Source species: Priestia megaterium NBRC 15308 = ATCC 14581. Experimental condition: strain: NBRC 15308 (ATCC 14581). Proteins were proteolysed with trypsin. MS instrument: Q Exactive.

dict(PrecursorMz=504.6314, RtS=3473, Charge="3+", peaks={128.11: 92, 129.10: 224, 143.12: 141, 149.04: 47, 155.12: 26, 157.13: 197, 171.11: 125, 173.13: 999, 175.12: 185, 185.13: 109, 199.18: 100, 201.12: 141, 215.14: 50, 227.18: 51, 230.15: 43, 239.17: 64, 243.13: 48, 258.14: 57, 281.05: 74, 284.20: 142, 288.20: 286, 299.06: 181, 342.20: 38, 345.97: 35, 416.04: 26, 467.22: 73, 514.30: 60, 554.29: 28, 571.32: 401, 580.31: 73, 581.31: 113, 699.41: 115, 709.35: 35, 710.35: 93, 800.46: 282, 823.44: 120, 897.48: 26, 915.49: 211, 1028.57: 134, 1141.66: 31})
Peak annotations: 175.12 is y1, 288.20 is y2, 514.30 is y4, 571.32 is y5, 699.41 is y6, 800.46 is y7, 915.49 is y8, 1028.57 is y9, 1141.66 is y10, 201.12 is b2, 258.14 is b3, 554.29 is y5-NH3, 897.48 is y8-H2O, 173.13 is a2, 230.15 is a3, 143.12 is internal-GI-CO, 171.11 is internal-GI, 199.18 is internal-IL-CO, 215.14 is internal-EI-CO, 227.18 is internal-IL, 243.13 is internal-EI, 284.20 is internal-GIL, 342.20 is internal-LLD
Putative peptide: TVGILLDTKGPEIR, near certain
Modified residues: none | Chemical formula: C67H118N18O21 | Monoisotopic mass: 1510.8719 Da | Mass error: +0.3 ppm | Bonds covered: 11 of 13 | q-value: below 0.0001 | Protein's organism: Priestia megaterium | Measured neutral mass: 1510.872 Da | Residues the ladder does not order: T1-V2, P11-E12